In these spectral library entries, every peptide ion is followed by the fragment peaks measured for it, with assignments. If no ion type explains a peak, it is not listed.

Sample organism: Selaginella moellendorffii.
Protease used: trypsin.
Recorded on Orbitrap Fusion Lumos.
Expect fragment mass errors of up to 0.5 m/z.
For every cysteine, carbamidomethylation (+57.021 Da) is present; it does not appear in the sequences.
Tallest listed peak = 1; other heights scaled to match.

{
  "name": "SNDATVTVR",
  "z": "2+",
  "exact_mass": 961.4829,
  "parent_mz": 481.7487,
  "ions": [[770.5, 0.04, "b8-H2O"], [762.5, 0.16, "y7 13C"], [761.6, 0.56, "y7"], [689.5, 0.02, "b7"], [671.4, 0.02, "b7-H2O"], [647.4, 0.11, "y6 13C"], [646.5, 0.25, "y6"], [589.4, 0.02, "b6 13C"], [588.4, 0.09, "b6"], [576.5, 0.16, "y5 13C"], [575.5, 0.49, "y5"], [570.3, 0.12, "b6-H2O"], [474.5, 0.32, "y4"], [473.0, 1.00, "precursor-H2O^2"], [472.2, 0.11, "b5-NH3"], [389.2, 0.03, "b4 13C"], [388.2, 0.20, "b4"], [376.3, 0.03, "y3 13C"], [375.3, 0.24, "y3"], [371.3, 0.09, "b4-NH3"], [370.2, 0.03, "b4-H2O"], [317.2, 0.14, "b3"], [300.2, 0.02, "b3-NH3"], [274.3, 0.03, "y2"], [202.1, 0.10, "b2"], [175.2, 0.04, "y1"]]
}
Confidence in the match: almost certain

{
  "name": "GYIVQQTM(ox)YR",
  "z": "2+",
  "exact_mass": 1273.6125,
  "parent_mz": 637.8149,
  "ions": [[942.6, 0.11, "y7 13C"], [941.6, 0.46, "y7"], [938.7, 0.08, "b8 13C"], [937.7, 0.14, "b8"], [843.6, 0.26, "y6 13C"], [842.6, 0.75, "y6"], [825.5, 0.08, "y6-NH3"], [824.6, 0.06, "y6-H2O"], [762.6, 0.12, "a7"], [714.5, 0.32, "y5"], [689.5, 0.11, "b6"], [629.1, 1.00, "precursor-H2O^2"], [587.4, 0.09, "y4 13C"], [586.4, 0.20, "y4"], [561.4, 0.08, "b5"], [528.0, 0.25, "y8^2"], [485.5, 0.11, "y3"], [471.3, 0.08, "y7^2"], [433.5, 0.18, "b4"], [405.4, 0.06, "a4"], [338.3, 0.07, "y2"]]
}
Confidence in the match: almost certain

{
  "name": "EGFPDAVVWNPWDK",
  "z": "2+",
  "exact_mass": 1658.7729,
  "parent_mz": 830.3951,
  "ions": [[1326.9, 0.42, "y11"], [1231.0, 0.10, "y10 13C"], [1229.9, 0.17, "y10"], [1116.7, 0.17, "b10 13C"], [1115.7, 0.21, "b10"], [1114.8, 0.10, "y9"], [1044.7, 0.20, "y8 13C"], [1043.8, 0.33, "y8"], [1001.6, 0.14, "b9"], [983.7, 0.12, "b9-H2O"], [945.6, 0.75, "y7 13C"], [944.7, 1.00, "y7"], [846.6, 0.34, "y6 13C"], [845.6, 0.52, "y6"], [816.6, 0.18, "b8 13C"], [815.6, 0.27, "b8"], [798.6, 0.20, "b8-H2O 13C"], [797.6, 0.36, "b8-H2O"], [737.8, 0.32, "y12^2"], [716.5, 0.30, "b7"], [698.5, 0.31, "b7-H2O"], [664.3, 0.82, "y11^2"], [660.5, 0.13, "y5 13C"], [659.4, 0.47, "y5"], [617.4, 0.13, "b6"], [599.4, 0.27, "b6-H2O"], [545.4, 0.31, "y4"]]
}
Confidence in the match: almost certain

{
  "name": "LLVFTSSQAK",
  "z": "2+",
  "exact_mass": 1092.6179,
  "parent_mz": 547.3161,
  "ions": [[947.7, 0.15, "b9"], [876.7, 0.04, "b8"], [868.6, 0.46, "y8 13C"], [867.7, 1.00, "y8"], [849.6, 0.12, "y8-H2O"], [769.5, 0.27, "y7 13C"], [768.6, 0.73, "y7"], [661.6, 0.05, "b6"], [622.4, 0.08, "y6 13C"], [621.5, 0.31, "y6"], [574.5, 0.08, "b5"], [538.6, 0.60, "precursor-H2O^2"], [521.3, 0.05, "y5 13C"], [520.4, 0.15, "y5"], [491.0, 0.04, "y9^2"], [473.4, 0.12, "b4"], [445.4, 0.07, "a4"], [434.4, 0.13, "y8^2"], [433.4, 0.06, "y4"], [416.3, 0.04, "y4-NH3"], [346.3, 0.05, "y3"], [326.4, 0.18, "b3"], [227.3, 0.18, "b2"], [199.2, 0.11, "a2"]]
}
Confidence in the match: almost certain

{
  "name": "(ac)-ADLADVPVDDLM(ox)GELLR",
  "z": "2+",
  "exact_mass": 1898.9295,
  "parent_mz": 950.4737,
  "ions": [[1470.9, 0.05, "y13-NH3"], [1274.9, 0.34, "y11 13C"], [1273.8, 1.00, "y11"], [938.7, 0.06, "b9"], [628.4, 0.03, "b6 13C"], [627.4, 0.20, "b6"], [599.4, 0.05, "a6"], [587.5, 0.06, "y5"], [529.3, 0.03, "b5 13C"], [528.4, 0.11, "b5"], [413.4, 0.07, "b4"]]
}
Confidence in the match: almost certain

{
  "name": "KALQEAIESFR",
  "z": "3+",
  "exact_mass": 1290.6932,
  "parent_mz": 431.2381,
  "ions": [[755.7, 0.06, "b7 13C"], [754.6, 0.21, "b7"], [652.5, 0.06, "y5 13C"], [651.5, 0.26, "y5"], [642.6, 0.29, "b6 13C"], [641.5, 0.68, "b6"], [570.4, 0.12, "b5"], [539.4, 0.33, "y4 13C"], [538.4, 1.00, "y4"], [520.4, 0.12, "y4-H2O"], [486.1, 0.09, "b9^2"], [442.5, 0.12, "b8^2"], [410.2, 0.09, "y3 13C"], [409.3, 0.31, "y3"], [377.7, 0.42, "b7^2"], [326.5, 0.18, "y5^2"], [321.2, 0.32, "b6^2"], [221.2, 0.09, "b4^2"], [175.2, 0.05, "y1"]]
}
Confidence in the match: almost certain